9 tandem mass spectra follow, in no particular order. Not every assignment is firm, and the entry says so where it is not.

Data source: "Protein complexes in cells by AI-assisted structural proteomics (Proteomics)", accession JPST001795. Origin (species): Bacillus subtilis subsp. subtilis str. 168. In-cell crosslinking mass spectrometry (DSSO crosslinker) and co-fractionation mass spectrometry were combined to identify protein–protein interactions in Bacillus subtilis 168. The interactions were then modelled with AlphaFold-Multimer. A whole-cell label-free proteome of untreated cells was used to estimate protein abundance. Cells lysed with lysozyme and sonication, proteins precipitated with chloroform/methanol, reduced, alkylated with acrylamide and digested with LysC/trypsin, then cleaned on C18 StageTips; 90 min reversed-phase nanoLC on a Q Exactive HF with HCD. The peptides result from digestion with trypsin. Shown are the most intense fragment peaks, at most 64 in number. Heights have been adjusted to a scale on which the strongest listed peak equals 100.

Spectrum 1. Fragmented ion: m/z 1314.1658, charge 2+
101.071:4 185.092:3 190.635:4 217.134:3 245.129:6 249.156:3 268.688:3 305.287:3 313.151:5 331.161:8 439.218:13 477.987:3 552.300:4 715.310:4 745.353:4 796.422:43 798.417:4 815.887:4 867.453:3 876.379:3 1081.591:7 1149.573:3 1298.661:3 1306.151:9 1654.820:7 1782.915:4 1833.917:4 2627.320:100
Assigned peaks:
ion	m/z
y3 +YEK	439.218
y4 +L	552.300
y6 +PF	796.422
y7 +A	867.453
y9 +TL	1081.591
b3 +TTQ	331.161
b2-H2O	185.092
b3-H2O	313.151
b6-H2O	715.310
b14-NH3++	815.887
prec	2627.320
immonium Q	101.071
Likeliest peptide: TTQWSEIKNEITDTLAPFLYEK (90%)
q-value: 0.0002 | Source protein: Ribonuclease J1 (rnjA, Q45493) | Protein positions: 520-541

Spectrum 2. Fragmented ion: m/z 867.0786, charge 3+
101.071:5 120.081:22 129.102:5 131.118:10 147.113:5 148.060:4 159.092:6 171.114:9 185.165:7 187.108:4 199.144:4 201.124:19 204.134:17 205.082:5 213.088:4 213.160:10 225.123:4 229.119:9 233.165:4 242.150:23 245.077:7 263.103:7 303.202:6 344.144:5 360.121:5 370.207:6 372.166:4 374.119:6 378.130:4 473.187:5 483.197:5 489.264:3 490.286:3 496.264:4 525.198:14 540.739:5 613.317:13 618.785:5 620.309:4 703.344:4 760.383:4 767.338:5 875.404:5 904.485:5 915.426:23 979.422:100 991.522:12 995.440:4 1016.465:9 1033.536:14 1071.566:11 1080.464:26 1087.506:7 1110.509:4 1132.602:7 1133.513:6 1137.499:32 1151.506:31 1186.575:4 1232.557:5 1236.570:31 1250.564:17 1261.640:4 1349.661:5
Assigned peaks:
ion	m/z
y1 +K	147.113
y2 +G	204.134
y3 +V	303.202
y5 +GE	489.264
y6 +M	620.309
y7 +M(+15.99)	767.338
y9 +PD	979.422
y10 +T	1080.464
y10++	540.739
y11 +A	1151.506
y12 +V	1250.564
b2 +IQ	242.150
b3 +Q	370.207
b5 +GW	613.317
b6 +F	760.383
b7 +D	875.404
b9 +FD	1137.499
b10 +V	1236.570
b11 +I	1349.661
y1-H2O	129.102
y2-NH3	187.108
y7-CH4SO	703.344
y9-CH4SO	915.426
y10-CH4SO	1016.465
y11-CH4SO	1087.506
y12-CH4SO	1186.575
y12-H2O	1232.557
b2-NH3	225.123
int VA	171.114
int VI-CO	185.165
int EV-CO	201.124
int PD	213.088
int VI	213.160
int EV	229.119
int FD	263.103
int PDM(+15.99)	360.121
int QGW	372.166
int DFD	378.130
int FDFD	525.198
immonium Q	101.071
immonium F	120.081
immonium W	159.092
Likeliest peptide: IQQGWFDFDVIVATPDM(+15.99)MGEVGK (90%) / IQQGWFDFDVIVATPDMM(+15.99)GEVGK (10%)
The peaks do not settle the modification site.
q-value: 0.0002 | Source protein: Large ribosomal subunit protein uL1 (rplA, Q06797) | Protein positions: 104-126

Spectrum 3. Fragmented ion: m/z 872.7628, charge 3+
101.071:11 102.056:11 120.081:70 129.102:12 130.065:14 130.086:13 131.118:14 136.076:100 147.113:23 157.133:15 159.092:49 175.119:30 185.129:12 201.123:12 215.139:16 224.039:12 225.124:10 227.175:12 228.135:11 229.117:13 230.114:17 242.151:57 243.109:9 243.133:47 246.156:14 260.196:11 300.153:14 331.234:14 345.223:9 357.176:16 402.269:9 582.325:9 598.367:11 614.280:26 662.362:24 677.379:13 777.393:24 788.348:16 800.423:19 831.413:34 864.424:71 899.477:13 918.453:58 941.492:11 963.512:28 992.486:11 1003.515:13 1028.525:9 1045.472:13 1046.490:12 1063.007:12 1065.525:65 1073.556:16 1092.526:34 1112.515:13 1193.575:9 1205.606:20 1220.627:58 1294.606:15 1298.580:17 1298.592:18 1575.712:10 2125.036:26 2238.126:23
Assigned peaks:
ion	m/z
y1 +R	175.119
y2 +A	246.156
y3 +V	345.223
y6 +GLM(+15.99)	662.362
y7 +D	777.393
y8 +S	864.424
y10 +EV	1092.526
y11 +L	1205.606
b2 +IE	243.133
b3 +N	357.176
b5 +QE	614.280
b10	1112.515
b12 +DA	1298.580
b20	2125.036
y6-CH4SO	598.367
y15-H2O++	800.423
b2-H2O	225.124
a2	215.139
int IDA	300.153
immonium Q	101.071
immonium E	102.056
Likeliest peptide: IENQEGVDNIDAILEVSDGLM(+15.99)VAR (99%)
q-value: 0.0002 | Source protein: Pyruvate kinase (pyk, P80885) | Protein positions: 221-244

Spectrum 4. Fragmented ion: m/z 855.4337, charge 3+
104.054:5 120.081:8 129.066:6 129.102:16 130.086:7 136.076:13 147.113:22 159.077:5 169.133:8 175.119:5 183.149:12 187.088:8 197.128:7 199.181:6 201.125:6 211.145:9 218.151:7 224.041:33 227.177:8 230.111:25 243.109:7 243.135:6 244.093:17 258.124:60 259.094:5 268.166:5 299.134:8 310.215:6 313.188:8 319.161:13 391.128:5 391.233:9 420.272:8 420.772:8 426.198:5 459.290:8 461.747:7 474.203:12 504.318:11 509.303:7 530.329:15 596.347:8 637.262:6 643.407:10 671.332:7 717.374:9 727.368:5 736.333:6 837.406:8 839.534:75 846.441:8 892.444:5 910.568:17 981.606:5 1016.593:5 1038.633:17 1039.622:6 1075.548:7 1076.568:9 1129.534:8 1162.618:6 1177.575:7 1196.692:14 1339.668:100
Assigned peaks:
ion	m/z
y1 +K	147.113
y2 +A	218.151
y4 +QI	459.290
y5 +A	530.329
y6 +I	643.407
y8 +PV	839.534
y8++	420.272
y9 +A	910.568
y10 +A	981.606
y11 +G	1038.633
y13 +GT	1196.692
b2 +GA	129.066
b3 +D	244.093
b4 +M(+15.99)	391.128
b6 +VF	637.262
b7 +V	736.333
y1-H2O	129.102
y1-NH3	130.086
y2-NH3	201.125
b5-CH4SO	426.198
int TAG	230.111
int APV	268.166
int PVI	310.215
int IAQ	313.188
immonium M	104.054
immonium F	120.081
Likeliest peptide: GADM(+15.99)VFVTAGMGGGTGTGAAPVIAQIAK (98%)
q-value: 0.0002 | Source protein: Cell division protein FtsZ (ftsZ, P17865) | Protein positions: 95-122

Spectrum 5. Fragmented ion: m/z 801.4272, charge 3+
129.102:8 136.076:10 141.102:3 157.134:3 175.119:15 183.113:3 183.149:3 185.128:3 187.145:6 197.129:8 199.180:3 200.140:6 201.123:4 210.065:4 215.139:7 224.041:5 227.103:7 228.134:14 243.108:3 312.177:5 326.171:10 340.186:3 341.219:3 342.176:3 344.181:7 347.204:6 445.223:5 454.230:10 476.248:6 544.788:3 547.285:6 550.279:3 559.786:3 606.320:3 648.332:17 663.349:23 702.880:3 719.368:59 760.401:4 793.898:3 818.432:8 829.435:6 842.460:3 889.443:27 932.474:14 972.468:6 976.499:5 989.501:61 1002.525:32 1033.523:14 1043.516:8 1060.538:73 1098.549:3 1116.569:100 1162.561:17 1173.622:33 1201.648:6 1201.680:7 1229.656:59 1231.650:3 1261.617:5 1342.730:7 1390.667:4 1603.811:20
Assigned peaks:
ion	m/z
y1 +R	175.119
y3 +AT	347.204
y4 +E	476.248
y5 +A	547.285
y6 +T	648.332
y7 +A	719.368
y8 +V	818.432
y9 +N	932.474
y10 +G	989.501
y11 +A	1060.538
y12 +I	1173.622
b5	663.349
b6 +P	760.401
b7 +E	889.443
b7++	445.223
b8 +L	1002.525
b9 +N	1116.569
b10 +I	1229.656
b11 +I	1342.730
b15++	842.460
y10-NH3	972.468
y11-NH3	1043.516
b9-H2O	1098.549
b9-NH3++	550.279
b10-H2O++	606.320
int IA-CO	157.134
int IA	185.128
int LN-CO	200.140
int PE	227.103
int LN	228.134
int AGN	243.108
int PEL	340.186
int LNI	341.219
int AGNV	342.176
int PELN	454.230
immonium Y	136.076
Likeliest peptide: IRETYPELNIIAGNVATAEATR (99%)
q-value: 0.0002 | Source protein: Inosine-5'-monophosphate dehydrogenase (guaB, P21879) | Protein positions: 267-288

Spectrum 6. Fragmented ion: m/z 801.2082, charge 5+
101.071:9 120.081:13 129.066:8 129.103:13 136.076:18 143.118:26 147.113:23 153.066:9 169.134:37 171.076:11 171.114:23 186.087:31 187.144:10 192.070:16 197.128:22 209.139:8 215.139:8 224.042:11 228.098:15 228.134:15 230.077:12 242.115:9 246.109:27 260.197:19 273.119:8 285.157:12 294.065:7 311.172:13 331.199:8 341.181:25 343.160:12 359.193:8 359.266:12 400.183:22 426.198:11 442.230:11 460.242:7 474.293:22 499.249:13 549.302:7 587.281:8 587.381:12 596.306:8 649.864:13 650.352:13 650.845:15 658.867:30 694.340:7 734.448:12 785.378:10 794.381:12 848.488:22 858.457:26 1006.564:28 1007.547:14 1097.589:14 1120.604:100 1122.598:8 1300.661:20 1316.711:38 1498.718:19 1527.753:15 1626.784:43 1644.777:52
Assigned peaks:
ion	m/z
y1 +K	147.113
y2 +L	260.197
y3 +V	359.266
y4 +D	474.293
y5 +I	587.381
y6 +F	734.448
y7 +N	848.488
y9 +GT	1006.564
y10 +N	1120.604
y12 +PV	1316.711
y12++	658.867
y17++	858.457
b3 +SGT	246.109
b4 +L	359.193
b5 +T	460.242
b12	1300.661
b13++ +S	694.340
b15++ +EA	794.381
b16 +G	1644.777
b31++	1498.718
y1-H2O	129.103
y12-H2O++	649.864
y12-NH3++	650.352
y15-H2O	1527.753
b3-H2O	228.098
b4-H2O	341.181
b5-H2O	442.230
b15-H2O++	785.378
b16-H2O	1626.784
a4	331.199
int AG	129.066
int AV-CO	143.118
int PV-CO	169.134
int AV	171.114
int GQ	186.087
int TL-CO	187.144
int PV	197.128
int TL	215.139
int AGV	228.134
int GGD	230.077
int GQS	273.119
int VGQ	285.157
int PVN	311.172
int IGGD	343.160
int DPVN	426.198
immonium Q	101.071
immonium F	120.081
immonium Y	136.076
Likeliest peptide: SGTLTYEAVHQLSEAGVGQSTAVGIGGDPVNGTNFIDVLK (90%)
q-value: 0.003 | Source protein: Succinate--CoA ligase [ADP-forming] subunit alpha (sucD, P80865) | Protein positions: 154-193

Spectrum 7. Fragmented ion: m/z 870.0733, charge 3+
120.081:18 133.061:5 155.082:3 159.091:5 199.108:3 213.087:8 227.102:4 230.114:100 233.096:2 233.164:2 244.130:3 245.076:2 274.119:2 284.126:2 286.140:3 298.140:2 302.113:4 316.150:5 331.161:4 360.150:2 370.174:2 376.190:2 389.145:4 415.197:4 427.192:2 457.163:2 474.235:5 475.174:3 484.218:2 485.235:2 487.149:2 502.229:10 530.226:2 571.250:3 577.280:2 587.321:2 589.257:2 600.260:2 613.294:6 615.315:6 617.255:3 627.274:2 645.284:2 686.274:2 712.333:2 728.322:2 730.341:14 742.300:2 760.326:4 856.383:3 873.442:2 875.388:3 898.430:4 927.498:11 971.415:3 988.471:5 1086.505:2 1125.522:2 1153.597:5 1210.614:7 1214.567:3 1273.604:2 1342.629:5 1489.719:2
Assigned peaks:
ion	m/z
y7	927.498
y9 +PE	1153.597
y10 +G	1210.614
b4-H2O	487.149
a2	233.096
immonium F	120.081
Likeliest peptide: EMEDLGFSDFNLGPEPEFFLFK (60%)

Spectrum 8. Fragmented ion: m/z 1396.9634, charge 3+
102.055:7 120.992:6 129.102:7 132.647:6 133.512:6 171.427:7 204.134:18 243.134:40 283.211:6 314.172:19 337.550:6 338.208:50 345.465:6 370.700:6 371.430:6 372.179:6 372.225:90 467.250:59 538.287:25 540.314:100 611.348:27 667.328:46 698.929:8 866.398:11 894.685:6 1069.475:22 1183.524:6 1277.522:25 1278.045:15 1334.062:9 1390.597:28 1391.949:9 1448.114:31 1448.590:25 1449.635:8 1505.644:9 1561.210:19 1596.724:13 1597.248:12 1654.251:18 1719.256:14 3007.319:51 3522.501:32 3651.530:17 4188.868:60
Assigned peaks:
ion	m/z
y2 +GK	204.134
y4 +PA	372.225
y6 +PA	540.314
y7 +A	611.348
y27	3007.319
y32	3522.501
b3 +(-17.03)-QLL	338.208
b4 +E	467.250
b5 +A	538.287
b6 +E	667.328
b10	1069.475
y1-H2O	129.102
prec	4188.868
int LE	243.134
int LEA	314.172
immonium E	102.055
Likeliest peptide: (-17.03)-QLLEAESEDAIIDIINQHDKDDDEEEEEEEAAPAPAGK (90%)
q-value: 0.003 | Source protein: PTS system fructose-specific EIIABC component (fruA, P71012) | Protein positions: 132-169

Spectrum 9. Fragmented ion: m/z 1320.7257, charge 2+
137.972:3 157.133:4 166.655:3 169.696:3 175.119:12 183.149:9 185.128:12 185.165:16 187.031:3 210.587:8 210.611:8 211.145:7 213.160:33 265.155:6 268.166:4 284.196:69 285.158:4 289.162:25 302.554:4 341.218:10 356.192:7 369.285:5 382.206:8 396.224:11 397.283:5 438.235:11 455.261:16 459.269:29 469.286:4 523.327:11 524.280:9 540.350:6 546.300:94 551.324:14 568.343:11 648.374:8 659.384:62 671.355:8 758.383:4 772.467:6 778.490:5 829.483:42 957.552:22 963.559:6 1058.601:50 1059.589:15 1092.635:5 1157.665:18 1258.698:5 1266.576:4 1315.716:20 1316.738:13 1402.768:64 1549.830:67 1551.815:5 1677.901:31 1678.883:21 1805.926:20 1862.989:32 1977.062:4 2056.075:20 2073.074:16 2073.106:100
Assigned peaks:
ion	m/z
y1 +R	175.119
y2 +N	289.162
y4 +GL	459.269
y5 +S	546.300
y6 +I	659.384
y7 +I	772.467
y8 +G	829.483
y9 +Q	957.552
y10 +T	1058.601
y11 +V	1157.665
y12 +T	1258.698
y13 +G	1315.716
y14 +S	1402.768
y15 +F	1549.830
y16 +Q	1677.901
y17 +Q	1805.926
y18 +G	1862.989
y20 +PL	2073.106
b2 +VI	213.160
b3 +A	284.196
b4 +I	397.283
b6 +GN	568.343
b8 +PL	778.490
b10 +GQ	963.559
y20-NH3	2056.075
b6-NH3	551.324
b7-NH3	648.374
a2	185.165
a4	369.285
a6	540.350
int IA-CO	157.133
int PL-CO	183.149
int IA	185.128
int PL	211.145
int PLG	268.166
int IGN	285.158
int AIGN	356.192
int IGNP	382.206
int PLGQ	396.224
int PLGQQ	524.280
int PLGQQF	671.355
Likeliest peptide: VIAIGNPLGQQFSGTVTQGIISGLNR (99%)
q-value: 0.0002 | Source protein: Serine protease Do-like HtrB (htrB, Q9R9I1) | Protein positions: 246-271